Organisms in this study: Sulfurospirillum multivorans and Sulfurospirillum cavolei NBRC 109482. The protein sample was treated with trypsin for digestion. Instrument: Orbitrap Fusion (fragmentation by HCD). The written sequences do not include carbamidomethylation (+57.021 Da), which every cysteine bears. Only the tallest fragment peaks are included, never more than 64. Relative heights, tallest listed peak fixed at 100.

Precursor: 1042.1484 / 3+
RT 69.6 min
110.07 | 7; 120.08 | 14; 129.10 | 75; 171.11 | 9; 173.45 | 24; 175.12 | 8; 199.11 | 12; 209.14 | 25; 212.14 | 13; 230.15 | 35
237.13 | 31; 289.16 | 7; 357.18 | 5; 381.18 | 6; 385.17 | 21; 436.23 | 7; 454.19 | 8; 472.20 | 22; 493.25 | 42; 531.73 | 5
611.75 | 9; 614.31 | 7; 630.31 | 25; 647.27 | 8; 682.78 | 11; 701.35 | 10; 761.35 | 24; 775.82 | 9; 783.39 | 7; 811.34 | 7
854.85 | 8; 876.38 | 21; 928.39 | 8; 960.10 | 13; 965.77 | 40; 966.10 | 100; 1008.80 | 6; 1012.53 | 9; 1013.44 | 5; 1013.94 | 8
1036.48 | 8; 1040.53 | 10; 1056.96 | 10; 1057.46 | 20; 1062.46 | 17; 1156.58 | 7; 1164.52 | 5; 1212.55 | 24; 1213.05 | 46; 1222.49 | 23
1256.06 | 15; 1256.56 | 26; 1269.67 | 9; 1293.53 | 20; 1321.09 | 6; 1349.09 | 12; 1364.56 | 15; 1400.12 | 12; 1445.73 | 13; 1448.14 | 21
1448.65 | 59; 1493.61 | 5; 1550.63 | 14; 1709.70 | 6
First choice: TKPTGESPTLSGLFSAGEAACWDMHGFNR (0.99)
Modified residues: only the fixed ones
Calculated monoisotopic mass: 3123.4179 Da
Cleavages seen: 23 of 28
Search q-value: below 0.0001
Residues the ladder does not order: T1-K2, P3-T4, G5-E6, P8-L10
Explained peaks:
110.07 | 7 (Imm-H); 120.08 | 14 (Imm-F); 129.10 | 75 (?); 171.11 | 9 (int GL); 173.45 | 24 (?); 175.12 | 8 (y1); 199.11 | 12 (int PT); 209.14 | 25 (?); 212.14 | 13 (b2-H2O); 230.15 | 35 (b2)
237.13 | 31 (?); 289.16 | 7 (y2); 357.18 | 5 (?); 381.18 | 6 (y6++); 385.17 | 21 (int PTGE); 436.23 | 7 (y3); 454.19 | 8 (?); 472.20 | 22 (int PTGES); 493.25 | 42 (y4); 531.73 | 5 (y8++)
611.75 | 9 (y9++); 614.31 | 7 (b6); 630.31 | 25 (y5); 647.27 | 8 (y10++); 682.78 | 11 (y11++); 701.35 | 10 (b7); 761.35 | 24 (y6); 775.82 | 9 (y13++); 783.39 | 7 (?); 811.34 | 7 (y14++)
854.85 | 8 (y15++); 876.38 | 21 (y7); 928.39 | 8 (y16++); 960.10 | 13 (?); 965.77 | 40 (y27+++); 966.10 | 100 (y27+++ M+1); 1008.80 | 6 (?); 1012.53 | 9 (b10); 1013.44 | 5 (y18++); 1013.94 | 8 (y18++ M+1)
1036.48 | 8 (precursor-NH3+++); 1040.53 | 10 (?); 1056.96 | 10 (y19++); 1057.46 | 20 (y19++ M+1); 1062.46 | 17 (y8); 1156.58 | 7 (b12); 1164.52 | 5 (?); 1212.55 | 24 (y22++); 1213.05 | 46 (y22++ M+1); 1222.49 | 23 (y9)
1256.06 | 15 (y23++); 1256.56 | 26 (y23++ M+1); 1269.67 | 9 (b13); 1293.53 | 20 (y10); 1321.09 | 6 (?); 1349.09 | 12 (y25++); 1364.56 | 15 (y11); 1400.12 | 12 (?); 1445.73 | 13 (?); 1448.14 | 21 (y27++)
1448.65 | 59 (y27++ M+1); 1493.61 | 5 (y12); 1550.63 | 14 (y13); 1709.70 | 6 (?)